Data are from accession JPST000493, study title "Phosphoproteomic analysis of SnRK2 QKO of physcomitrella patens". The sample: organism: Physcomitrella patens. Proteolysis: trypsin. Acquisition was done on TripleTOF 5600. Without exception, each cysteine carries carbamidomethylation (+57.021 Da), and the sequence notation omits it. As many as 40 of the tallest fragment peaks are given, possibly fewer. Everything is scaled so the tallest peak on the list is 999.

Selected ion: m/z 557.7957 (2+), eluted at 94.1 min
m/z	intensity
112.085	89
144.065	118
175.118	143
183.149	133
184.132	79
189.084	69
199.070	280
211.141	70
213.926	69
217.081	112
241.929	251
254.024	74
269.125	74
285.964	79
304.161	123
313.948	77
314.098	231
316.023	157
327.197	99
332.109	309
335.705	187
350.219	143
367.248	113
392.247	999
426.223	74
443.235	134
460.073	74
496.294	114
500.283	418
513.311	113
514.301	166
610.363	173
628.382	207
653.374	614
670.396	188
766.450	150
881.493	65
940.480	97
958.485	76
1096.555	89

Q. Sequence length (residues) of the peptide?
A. It has 9 residues.

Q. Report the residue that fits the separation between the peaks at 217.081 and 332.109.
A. The distance between the peaks is 115.028, which fits the residue mass of aspartate (D), 115.027.

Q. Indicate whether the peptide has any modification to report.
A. Nope.

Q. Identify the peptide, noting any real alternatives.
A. DTDLPLRER (prob. 0.99)

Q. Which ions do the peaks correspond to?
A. y1 (175.118), a2 (189.084), b2-H2O (199.070), b2 (217.081), y2 (304.161), b3-H2O (314.098), y5-NH3^2 (327.197), b3 (332.109), y5^2 (335.705), y6^2 (392.247), y3-NH3 (443.235), y8^2 (500.283), y5-NH3 (653.374), y5 (670.396), y6-NH3 (766.450), y7-NH3 (881.493), b8 (940.480)

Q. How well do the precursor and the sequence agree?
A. Theoretical m/z = 557.7962, thus error = -0.9 ppm.